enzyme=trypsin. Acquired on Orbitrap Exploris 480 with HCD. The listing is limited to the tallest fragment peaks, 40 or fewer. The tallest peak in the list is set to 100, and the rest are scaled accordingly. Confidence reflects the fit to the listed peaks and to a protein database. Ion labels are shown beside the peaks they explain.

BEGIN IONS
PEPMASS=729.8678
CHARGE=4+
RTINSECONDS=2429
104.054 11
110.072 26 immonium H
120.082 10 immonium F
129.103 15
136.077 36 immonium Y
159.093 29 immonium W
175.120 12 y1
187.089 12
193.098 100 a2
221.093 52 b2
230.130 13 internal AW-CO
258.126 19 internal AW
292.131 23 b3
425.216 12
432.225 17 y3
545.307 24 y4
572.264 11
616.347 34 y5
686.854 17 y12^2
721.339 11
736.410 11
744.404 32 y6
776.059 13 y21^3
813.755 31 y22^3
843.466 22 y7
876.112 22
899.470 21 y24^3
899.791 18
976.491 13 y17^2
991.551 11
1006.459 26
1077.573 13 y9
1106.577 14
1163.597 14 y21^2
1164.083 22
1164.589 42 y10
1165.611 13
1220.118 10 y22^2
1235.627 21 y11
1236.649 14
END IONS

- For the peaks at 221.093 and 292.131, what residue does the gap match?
  The spacing comes out at 71.038. That corresponds to alanine (A), residue mass 71.037.

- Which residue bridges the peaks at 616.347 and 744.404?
  Observed difference: 128.057. Matching residue: glutamine (Q). Residue mass: 128.059.

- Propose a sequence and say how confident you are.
  - GYAWLDTGTHESLLHASSFVQAIQER (almost certain, 99%)

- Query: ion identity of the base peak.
  Assignment for m/z 193.098: a2, i.e. the first 2 residues (GY), charge 1+, minus CO.

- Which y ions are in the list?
  y1, y3, y4, y5, y6, y7, y9, y10, y11, y12, y17, y21, y22 and y24.